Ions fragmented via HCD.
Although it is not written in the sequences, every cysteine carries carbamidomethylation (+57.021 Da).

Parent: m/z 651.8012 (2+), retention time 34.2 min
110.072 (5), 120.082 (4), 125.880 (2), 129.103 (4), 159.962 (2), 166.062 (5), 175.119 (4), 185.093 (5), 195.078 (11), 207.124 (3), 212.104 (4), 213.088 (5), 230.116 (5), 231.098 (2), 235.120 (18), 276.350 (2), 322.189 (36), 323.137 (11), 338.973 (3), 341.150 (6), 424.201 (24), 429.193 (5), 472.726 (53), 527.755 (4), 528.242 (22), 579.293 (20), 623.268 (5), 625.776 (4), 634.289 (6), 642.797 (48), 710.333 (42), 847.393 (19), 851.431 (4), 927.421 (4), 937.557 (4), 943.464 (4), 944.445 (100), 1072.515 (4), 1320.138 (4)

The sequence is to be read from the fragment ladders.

For precursor m/z 651.8012 and charge 2+: neutral mass 1301.588 Da.

y ions: C-terminus first, starting mass water plus a proton (19.018):
y1 175.119: +156.101 = R
y2 322.189: +147.070 = F
y4 579.293: +257.104 = a gap that may be A + W, or E + Q (this step gives no order)
y5 710.333: +131.040 = M
y6 847.393: +137.060 = H
y7 944.445: +97.052 = P
y8 1072.515: +128.070 = Q
Step from the last y ion to MH+: 230.08 = a gap that may be E + T (this step gives no order)

So far the sequence reads <gap 230.08>QPHM<gap 257.104>FR, with masses in place of the unread parts.

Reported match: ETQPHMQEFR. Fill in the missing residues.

230.08 = ET (calculated 230.090)
257.104 = QE (calculated 257.101)
Its calculated mass is 1301.582 Da, and the precursor gives 1301.588.

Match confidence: 0.99
Annotation: 175.119 y_1 | 322.189 y_2 | 579.293 y_4 | 710.333 y_5 | 847.393 y_6 | 424.201 y_6++ | 944.445 y_7 | 472.726 y_7++ | 1072.515 y_8 | 231.098 b_2 | 927.421 y_7-NH3 | 527.755 y_8-H2O++ | 528.242 y_8-NH3++ | 213.088 b_2-H2O | 341.150 b_3-H2O | 642.797 parent-H2O++ | 207.124 int(PH-CO) | 212.104 int(TQ-H2O) | 230.116 int(TQ) | 235.120 int(PH) | 623.268 int(PHMQE) | 110.072 Imm-H | 120.082 Imm-F